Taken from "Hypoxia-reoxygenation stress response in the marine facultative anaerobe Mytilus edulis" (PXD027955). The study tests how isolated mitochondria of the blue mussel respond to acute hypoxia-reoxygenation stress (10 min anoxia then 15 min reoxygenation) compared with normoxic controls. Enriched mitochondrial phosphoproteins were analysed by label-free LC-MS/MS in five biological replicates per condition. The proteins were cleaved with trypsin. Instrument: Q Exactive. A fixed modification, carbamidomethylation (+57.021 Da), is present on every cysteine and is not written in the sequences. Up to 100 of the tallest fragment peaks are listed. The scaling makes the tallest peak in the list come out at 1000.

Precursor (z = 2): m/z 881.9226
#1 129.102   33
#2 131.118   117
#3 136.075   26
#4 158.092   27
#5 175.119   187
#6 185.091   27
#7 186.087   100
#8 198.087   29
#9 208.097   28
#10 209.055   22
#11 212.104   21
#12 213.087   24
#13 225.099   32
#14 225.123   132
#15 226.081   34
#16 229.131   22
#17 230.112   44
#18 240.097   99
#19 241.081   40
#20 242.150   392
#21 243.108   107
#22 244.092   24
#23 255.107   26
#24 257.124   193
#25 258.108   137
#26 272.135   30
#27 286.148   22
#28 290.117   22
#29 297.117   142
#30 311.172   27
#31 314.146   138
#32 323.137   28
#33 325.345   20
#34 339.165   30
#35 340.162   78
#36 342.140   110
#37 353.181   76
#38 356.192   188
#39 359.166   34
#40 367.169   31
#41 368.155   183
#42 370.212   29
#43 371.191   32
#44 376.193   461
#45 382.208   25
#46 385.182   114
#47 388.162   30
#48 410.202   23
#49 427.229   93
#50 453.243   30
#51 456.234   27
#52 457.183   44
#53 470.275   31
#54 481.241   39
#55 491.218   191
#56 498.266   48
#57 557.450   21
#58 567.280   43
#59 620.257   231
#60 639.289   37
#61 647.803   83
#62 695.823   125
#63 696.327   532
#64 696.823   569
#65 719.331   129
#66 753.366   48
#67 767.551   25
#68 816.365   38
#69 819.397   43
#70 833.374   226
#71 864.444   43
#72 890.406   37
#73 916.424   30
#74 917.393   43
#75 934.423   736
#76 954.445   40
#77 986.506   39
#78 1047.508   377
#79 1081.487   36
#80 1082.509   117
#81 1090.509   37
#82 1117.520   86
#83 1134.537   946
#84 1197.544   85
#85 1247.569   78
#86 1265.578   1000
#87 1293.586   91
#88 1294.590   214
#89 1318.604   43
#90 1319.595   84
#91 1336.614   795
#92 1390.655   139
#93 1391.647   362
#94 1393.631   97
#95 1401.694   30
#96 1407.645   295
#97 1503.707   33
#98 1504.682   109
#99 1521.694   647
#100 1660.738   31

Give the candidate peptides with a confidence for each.
1. IQNAAMSITNVEDSNR, 99%

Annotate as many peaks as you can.
* 175.12 = y(1)
* 376.19 = y(3)
* 491.22 = y(4)
* 620.26 = y(5)
* 719.33 = y(6)
* 833.37 = y(7)
* 934.42 = y(8)
* 1047.51 = y(9)
* 1134.54 = y(10)
* 1265.58 = y(11)
* 1336.61 = y(12)
* 1407.65 = y(13)
* 1521.69 = y(14)
* 242.15 = b(2)
* 356.19 = b(3)
* 427.23 = b(4)
* 498.27 = b(5)
* 158.09 = y(1)-NH3
* 272.14 = y(2)-NH3
* 359.17 = y(3)-NH3
* 917.39 = y(8)-NH3
* 1117.52 = y(10)-NH3
* 1247.57 = y(11)-H2O
* 1318.60 = y(12)-H2O
* 1319.60 = y(12)-NH3
* 225.12 = b(2)-NH3
* 339.17 = b(3)-NH3
* 410.20 = b(4)-NH3
* 481.24 = b(5)-NH3
* 470.28 = a(5)
* 186.09 = NA internal
* 243.11 = QN internal
* 257.12 = NAA internal
* 290.12 = AMS internal
* 314.15 = QNA internal
* 385.18 = QNAA internal
* 388.16 = NAAM internal